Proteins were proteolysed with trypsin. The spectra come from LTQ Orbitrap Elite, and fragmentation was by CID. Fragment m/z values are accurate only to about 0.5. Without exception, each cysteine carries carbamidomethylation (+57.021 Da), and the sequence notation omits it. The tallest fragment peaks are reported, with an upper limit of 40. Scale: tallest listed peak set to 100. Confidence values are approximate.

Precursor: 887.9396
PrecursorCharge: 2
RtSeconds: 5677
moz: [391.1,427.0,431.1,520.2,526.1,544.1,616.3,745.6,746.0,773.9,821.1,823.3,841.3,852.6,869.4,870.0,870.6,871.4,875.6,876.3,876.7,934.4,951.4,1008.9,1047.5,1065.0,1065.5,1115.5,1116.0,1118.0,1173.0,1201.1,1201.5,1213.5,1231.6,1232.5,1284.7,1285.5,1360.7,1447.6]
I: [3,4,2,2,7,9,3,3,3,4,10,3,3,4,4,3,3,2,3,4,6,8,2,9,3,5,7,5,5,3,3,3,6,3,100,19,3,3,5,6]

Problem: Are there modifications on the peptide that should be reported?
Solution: No, none to report.

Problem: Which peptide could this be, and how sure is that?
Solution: IDVSEPSIDDAIEIMK (confident)

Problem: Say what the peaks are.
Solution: y11 at 1231.6, y11 13C at 1232.5, b5 at 544.1, y8 at 934.4, b5-18 at 526.1, y13 at 1447.6, y12 at 1360.7, y14(2+) at 773.9, y9 at 1047.5, y3 at 391.1, b8 at 841.3, b8-18 at 823.3, y11-18 at 1213.5, y4 at 520.2